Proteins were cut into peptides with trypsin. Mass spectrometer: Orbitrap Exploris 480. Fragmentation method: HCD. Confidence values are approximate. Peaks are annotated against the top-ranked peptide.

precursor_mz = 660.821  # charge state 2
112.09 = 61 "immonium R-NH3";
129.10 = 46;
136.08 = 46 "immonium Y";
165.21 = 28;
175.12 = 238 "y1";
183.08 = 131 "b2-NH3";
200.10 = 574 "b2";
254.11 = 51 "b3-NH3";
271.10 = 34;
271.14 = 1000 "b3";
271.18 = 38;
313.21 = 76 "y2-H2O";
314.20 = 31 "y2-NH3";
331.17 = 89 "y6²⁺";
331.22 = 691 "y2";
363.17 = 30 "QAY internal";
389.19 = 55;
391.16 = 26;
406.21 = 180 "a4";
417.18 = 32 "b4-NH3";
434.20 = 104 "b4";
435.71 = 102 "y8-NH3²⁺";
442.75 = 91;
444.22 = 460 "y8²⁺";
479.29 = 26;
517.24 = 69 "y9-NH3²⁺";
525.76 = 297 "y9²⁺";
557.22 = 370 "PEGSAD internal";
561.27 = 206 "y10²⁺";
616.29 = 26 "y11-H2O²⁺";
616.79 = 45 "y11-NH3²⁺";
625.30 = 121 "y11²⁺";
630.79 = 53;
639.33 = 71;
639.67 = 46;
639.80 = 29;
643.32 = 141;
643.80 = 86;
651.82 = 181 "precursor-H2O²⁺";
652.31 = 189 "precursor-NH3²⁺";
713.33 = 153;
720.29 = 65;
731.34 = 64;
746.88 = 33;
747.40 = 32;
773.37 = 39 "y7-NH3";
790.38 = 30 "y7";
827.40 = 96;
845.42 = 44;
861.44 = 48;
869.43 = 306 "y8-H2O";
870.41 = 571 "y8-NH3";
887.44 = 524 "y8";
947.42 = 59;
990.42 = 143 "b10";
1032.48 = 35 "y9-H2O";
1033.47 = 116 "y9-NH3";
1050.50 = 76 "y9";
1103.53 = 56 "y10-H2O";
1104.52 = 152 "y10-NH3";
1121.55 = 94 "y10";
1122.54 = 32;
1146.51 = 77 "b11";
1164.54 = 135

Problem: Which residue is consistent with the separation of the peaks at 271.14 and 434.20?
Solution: The gap is 163.06, which matches tyrosine (Y), residue mass 163.06.

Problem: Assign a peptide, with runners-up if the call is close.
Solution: AQAYPEGSADRR [0.99]

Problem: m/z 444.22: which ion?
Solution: m/z 444.22 is assigned as y8²⁺, that is, the last 8 residues (PEGSADRR), charge 2+.